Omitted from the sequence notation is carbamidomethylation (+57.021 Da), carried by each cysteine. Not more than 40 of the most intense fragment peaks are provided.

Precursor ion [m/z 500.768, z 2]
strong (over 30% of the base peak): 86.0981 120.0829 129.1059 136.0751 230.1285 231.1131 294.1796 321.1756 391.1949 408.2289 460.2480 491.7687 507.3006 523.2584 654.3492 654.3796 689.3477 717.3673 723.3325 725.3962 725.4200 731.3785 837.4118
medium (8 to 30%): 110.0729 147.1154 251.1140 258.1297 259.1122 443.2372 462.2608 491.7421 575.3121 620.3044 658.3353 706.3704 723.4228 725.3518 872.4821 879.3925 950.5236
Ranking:
1. QFAFVNFK | high, 99%
Monoisotopic mass: 999.5178 Da; Matched intensity: 47%; Bonds covered: 7 of 7; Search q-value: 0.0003; Protein match: RNA-binding protein 7 (RBM7, Q9Y580); Organism: Homo sapiens; Order not shown by the fragments: none
Peak labels: [(120.0829, "imm. F"), (147.1154, "y1"), (258.1297, "b2-H2O"), (259.1122, "b2-NH3"), (294.1796, "y2"), (391.1949, "y3-NH3"), (408.2289, "y3"), (491.7687, "precursor-H2O++"), (507.3006, "y4"), (575.3121, "b5-H2O"), (654.3492, "y5"), (689.3477, "b6-H2O"), (725.3962, "y6"), (837.4118, "b7-NH3"), (872.4821, "y7")]

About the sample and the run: Sample: Homo sapiens. Recorded for this sample: strain: 585A1 induced pluripotent stem cell line; material: cells. Digestion enzyme: trypsin. The peptides were measured on TripleTOF 5600.